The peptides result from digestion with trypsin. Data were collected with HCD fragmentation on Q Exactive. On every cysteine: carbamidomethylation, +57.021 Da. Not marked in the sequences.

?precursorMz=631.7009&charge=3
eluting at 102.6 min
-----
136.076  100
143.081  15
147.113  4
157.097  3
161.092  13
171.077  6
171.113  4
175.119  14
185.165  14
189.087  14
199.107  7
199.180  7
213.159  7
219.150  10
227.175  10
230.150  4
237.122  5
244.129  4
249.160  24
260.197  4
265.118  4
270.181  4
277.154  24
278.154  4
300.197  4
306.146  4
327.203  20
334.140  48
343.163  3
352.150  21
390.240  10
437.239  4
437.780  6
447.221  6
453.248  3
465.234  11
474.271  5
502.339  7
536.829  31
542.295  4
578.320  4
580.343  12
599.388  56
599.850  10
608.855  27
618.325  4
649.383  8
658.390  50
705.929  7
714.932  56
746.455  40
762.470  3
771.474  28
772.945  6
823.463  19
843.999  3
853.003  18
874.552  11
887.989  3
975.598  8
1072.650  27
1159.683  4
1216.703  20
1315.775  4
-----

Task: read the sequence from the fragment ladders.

In neutral form, the 3+ precursor at m/z 631.7009 has a mass of 1892.081 Da.

Here is the y series, read from the C-terminus and starting from water plus a proton (19.018):
y1 175.119: +156.101 = R
y? 502.339: +327.220 = a gap that this step does not resolve
y? 599.388: +97.049 = P
y? 746.455: +147.067 = F
y? 874.552: +128.097 = K
y? 975.598: +101.046 = T
y? 1072.650: +97.052 = P
y? 1159.683: +87.033 = S
y? 1216.703: +57.020 = G
y? 1315.775: +99.072 = V
Remaining mass between the last y ion and MH+: 577.31 = a gap that this step does not resolve

The b ladder begins at 1.007 (a proton) and is read from the N-terminus:
b2 189.087: +188.080 = a gap that may be G + M, or S + T (this step gives no order)
b3 352.150: +163.063 = Y
b4 465.234: +113.084 = L/I
b5 578.320: +113.086 = L/I

That gives <188.080>YLLVGSPTKFP<327.220>R; these steps do not settle the rest. L is written for L/I.

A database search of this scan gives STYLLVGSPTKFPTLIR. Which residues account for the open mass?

The gap of 188.080 is ST, calculated 188.080.
The gap of 327.220 is TLI, calculated 327.216.
Total: 1892.077 Da calculated, 1892.081 Da from the precursor.

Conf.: secure, 99%
Interpreted peaks: {"136.076": "imm(Y)", "714.932": "y13 2+", "599.388": "y5", "658.390": "y12 2+", "334.140": "b3-H2O", "746.455": "y6", "536.829": "y9 2+", "771.474": "y14 2+", "1072.650": "y9", "608.855": "y11 2+", "249.160": "internal-YL-CO", "277.154": "internal-YL", "352.150": "b3", "1216.703": "y11", "327.203": "internal-PTK", "853.003": "y15 2+", "189.087": "b2", "175.119": "y1", "185.165": "internal-LV-CO", "161.092": "a2", "580.343": "y10 2+", "874.552": "y7", "465.234": "b4", "599.850": "y11-H2O 2+", "227.175": "internal-LL", "390.240": "internal-YLL", "649.383": "y12-H2O 2+", "975.598": "y8", "213.159": "internal-LV", "502.339": "y4", "705.929": "y13-H2O 2+", "199.180": "internal-LL-CO", "199.107": "internal-PT", "171.077": "b2-H2O", "437.780": "y7 2+", "447.221": "b4-H2O", "474.271": "internal-PTKF", "237.122": "internal-TY-CO", "1159.683": "y10", "1315.775": "y12", "270.181": "internal-LVG", "300.197": "y5 2+", "244.129": "internal-VGS", "230.150": "internal-TK", "437.239": "a4", "265.118": "internal-TY", "171.113": "internal-PT-CO", "578.320": "b5", "157.097": "internal-VG", "843.999": "y15-H2O 2+", "762.470": "y14-H2O 2+", "343.163": "internal-GSPT"}